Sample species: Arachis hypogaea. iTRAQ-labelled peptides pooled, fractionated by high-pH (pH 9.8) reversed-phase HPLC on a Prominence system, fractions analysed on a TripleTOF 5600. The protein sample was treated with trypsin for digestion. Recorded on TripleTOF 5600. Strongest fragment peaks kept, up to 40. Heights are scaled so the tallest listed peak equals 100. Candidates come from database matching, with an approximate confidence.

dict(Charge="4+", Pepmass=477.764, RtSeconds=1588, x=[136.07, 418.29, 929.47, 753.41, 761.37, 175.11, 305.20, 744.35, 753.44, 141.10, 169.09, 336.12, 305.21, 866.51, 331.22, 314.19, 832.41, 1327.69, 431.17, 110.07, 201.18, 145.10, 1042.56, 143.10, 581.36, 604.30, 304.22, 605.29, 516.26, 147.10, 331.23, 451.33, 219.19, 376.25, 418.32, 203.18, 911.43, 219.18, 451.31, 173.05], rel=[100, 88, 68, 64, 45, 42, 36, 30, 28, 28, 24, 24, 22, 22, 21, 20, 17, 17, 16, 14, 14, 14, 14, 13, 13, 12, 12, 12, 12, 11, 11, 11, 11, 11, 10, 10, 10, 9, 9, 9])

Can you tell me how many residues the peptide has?
Number of residues: 14.

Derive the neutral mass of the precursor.
1907.027 Da, i.e. (m/z − 1.00728) × 4.

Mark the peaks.
331.22	y2 +RR
761.37	y6
832.41	y7 +A
929.47	y8 +P
1042.56	y9 +I
1327.69	y12 +GDI
418.29	b1 +(itraq8)-I
581.36	b2 +Y
753.41	b4 +GD
314.19	y2-NH3
516.26	y4-NH3
744.35	y6-NH3
911.43	y8-H2O
336.12	int. YGD

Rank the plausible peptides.
* (itraq8)-IYGDIIPAPMSDRR (99%)

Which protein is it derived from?
Succinate-semialdehyde dehydrogenase (Ahy_A07g035935, A0A445CEU3), residues 179 to 192.